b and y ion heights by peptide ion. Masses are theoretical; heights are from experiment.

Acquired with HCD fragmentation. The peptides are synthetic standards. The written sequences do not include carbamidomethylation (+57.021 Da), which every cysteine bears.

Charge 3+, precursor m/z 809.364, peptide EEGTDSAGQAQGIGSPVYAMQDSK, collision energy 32
147.113	30	y1
234.145	37	y2
259.092	25	b2
316.114	6	b3
349.172	19	y3
417.162	7	b4
421.689	3	y7++
477.230	25	y4
519.750	58	y9++
532.189	3	b5
563.266	33	y10++
608.271	33	y5
679.308	46	y6
690.258	19	b7
747.279	3	b8
840.406	7	y16++
842.371	100	y7
875.338	30	b9
941.440	39	y8
946.375	11	b10
1038.492	78	y9
1125.525	22	y10
1131.455	30	b12
1182.546	99	y11
1301.560	1	b14
1352.651	30	y13
1388.592	5	b15

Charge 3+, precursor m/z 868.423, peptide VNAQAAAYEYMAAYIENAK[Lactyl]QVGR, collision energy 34
175.119	44	y1
214.119	36	b2
232.140	56	y2
285.156	20	b3
331.209	24	y3
413.214	4	b4
459.267	34	y4
484.251	10	b5
555.289	9	b6
626.326	10	b7
659.383	38	y5
730.421	25	y6
844.464	57	y7
918.432	32	b9
973.506	100	y8
1081.495	33	b10
1086.590	59	y9
1249.654	54	y10
1320.691	37	y11
1391.728	26	y12

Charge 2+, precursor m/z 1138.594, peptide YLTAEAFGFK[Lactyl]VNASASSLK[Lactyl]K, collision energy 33
147.113	18	y1
277.155	56	b2
347.229	78	y2
378.202	34	b3
449.239	14	b4
460.313	34	y3
547.345	27	y4
578.282	16	b5
634.377	80	y5
649.319	31	b6
705.414	42	y6
792.446	84	y7
863.483	55	y8
977.526	95	y9
1076.595	99	y10
1276.711	81	y11
1423.779	37	y12
1480.801	100	y13
1627.869	56	y14
1698.906	31	y15

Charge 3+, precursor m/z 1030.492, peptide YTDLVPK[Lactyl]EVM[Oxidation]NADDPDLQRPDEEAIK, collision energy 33
147.113	21	y1
265.118	14	b2
380.145	100	b3
493.229	46	b4
1198.643	21	y10
1249.589	51	y21++
1251.079	23	b21++
1410.722	89	y12
1415.640	18	b24++

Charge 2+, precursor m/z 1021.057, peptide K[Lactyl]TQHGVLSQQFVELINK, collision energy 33
147.113	39	y1
261.156	100	y2
374.240	39	y3
430.230	18	b3
487.324	41	y4
526.280	10	b9++
567.289	15	b4
590.309	54	b10++
616.366	18	y5
624.310	26	b5
663.844	60	b11++
713.378	20	b12++
723.378	53	b6
777.899	14	b13++
806.446	17	y14++
836.462	59	b7
923.495	21	b8
1051.553	17	b9
1179.612	49	b10
1326.680	20	b11
1425.749	29	b12
1474.826	16	y13
1554.791	32	b13
1611.885	13	y14
1667.875	18	b14

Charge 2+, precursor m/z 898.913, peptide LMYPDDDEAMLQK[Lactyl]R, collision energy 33
175.119	37	y1
245.132	37	b2
375.235	8	y2
503.294	16	y3
616.378	23	y4
695.319	33	y11++
747.418	22	y5
776.851	22	y12++
818.455	33	y6
947.498	23	y7
1062.525	22	y8
1177.552	25	y9
1292.579	30	y10
1389.631	100	y11
1552.695	12	y12

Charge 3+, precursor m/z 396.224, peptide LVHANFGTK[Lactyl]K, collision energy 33
147.113	22	y1
213.160	3	b2
224.642	5	y3++
268.153	3	b5++
347.229	100	y2
350.219	65	b3
421.256	35	b4
448.277	46	y3
487.756	16	y8++
505.298	78	y4
535.299	33	b5
652.366	14	y5
682.367	2	b6
766.409	6	y6
837.446	21	y7

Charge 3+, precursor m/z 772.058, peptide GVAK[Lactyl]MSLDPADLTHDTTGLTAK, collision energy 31
147.113	100	y1
157.097	98	b2
218.150	39	y2
228.134	46	b3
319.198	19	y3
428.250	19	b4
432.282	8	y4
472.246	22	y9++
489.303	13	y5
559.291	8	b5
579.312	2	y11++
636.825	4	y12++
686.345	4	b13++
720.870	66	y14++
778.384	38	y15++
806.425	12	y8
834.926	12	y16++
878.442	50	y17++
943.484	15	y9
943.962	63	y18++
971.487	5	b9
998.488	5	b19++
1044.532	31	y10
1157.551	2	b11
1157.616	9	y11
1343.680	15	y13
1371.682	1	b13
1440.733	11	y14
1555.760	3	y15
1755.876	3	y17

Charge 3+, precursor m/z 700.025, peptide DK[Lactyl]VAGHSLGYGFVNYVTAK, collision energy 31
147.113	24	y1
208.113	1	b3++
218.150	25	y2
291.168	1	y5++
316.150	100	b2
319.198	56	y3
340.672	7	b6++
348.190	1	y6++
384.188	15	b7++
397.724	3	y7++
415.219	24	b3
418.266	19	y4
440.730	1	b8++
469.241	7	b9++
471.258	2	y8++
486.256	6	b4
543.277	2	b5
550.772	3	b10++
579.283	10	b11++
581.329	18	y5
652.817	5	b12++
680.336	13	b6
695.372	65	y6
759.373	3	b14++
767.368	15	b7
778.399	9	y14++
794.441	51	y7
806.910	3	y15++
840.904	3	b15++
842.428	23	y16++
880.452	7	b8
891.962	21	y17++
937.474	43	b9
941.509	15	y8
998.531	54	y9
1100.537	11	b10
1157.559	27	b11
1161.594	13	y10
1218.615	27	y11
1304.627	7	b12
1331.699	7	y12
1403.695	2	b13
1418.731	13	y13
1517.738	1	b14
1683.849	1	y16

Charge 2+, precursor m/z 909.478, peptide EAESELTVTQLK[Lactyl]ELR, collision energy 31
175.119	38	y1
201.087	23	b2
288.203	28	y2
417.162	9	b4
417.246	24	y3
546.204	5	b5
617.362	20	y4
659.288	4	b6
730.446	11	y5
760.336	7	b7
844.957	4	y14++
858.504	18	y6
859.404	4	b8
959.552	100	y7
960.452	2	b9
1058.620	49	y8
1088.511	1	b10
1159.668	80	y9
1272.752	28	y10
1401.795	16	y11
1488.827	15	y12
1617.869	1	y13
1643.837	3	b14

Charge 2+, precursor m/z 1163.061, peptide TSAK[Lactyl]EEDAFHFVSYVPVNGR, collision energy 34
175.119	57	y1
232.140	7	y2
346.183	8	y3
542.305	100	y5
641.373	24	y6
891.468	52	y8
990.537	26	y9
1137.605	34	y10
1188.517	11	b10
1274.664	42	y11
1335.585	12	b11
1421.732	8	y12

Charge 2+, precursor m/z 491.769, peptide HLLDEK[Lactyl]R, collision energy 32
175.119	24	y1
240.134	1	b4++
251.150	75	b2
364.234	4	b3
375.235	24	y2
479.261	5	b4
504.278	18	y3
608.304	6	b5
619.305	19	y4
732.389	100	y5
808.420	1	b6
845.473	52	y6

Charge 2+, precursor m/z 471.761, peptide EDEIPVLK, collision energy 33
147.113	23	y1
228.663	4	y4++
245.077	10	b2
260.197	53	y2
359.265	9	y3
374.119	4	b3
456.318	100	y4
569.402	9	y5
698.445	8	y6
813.472	4	y7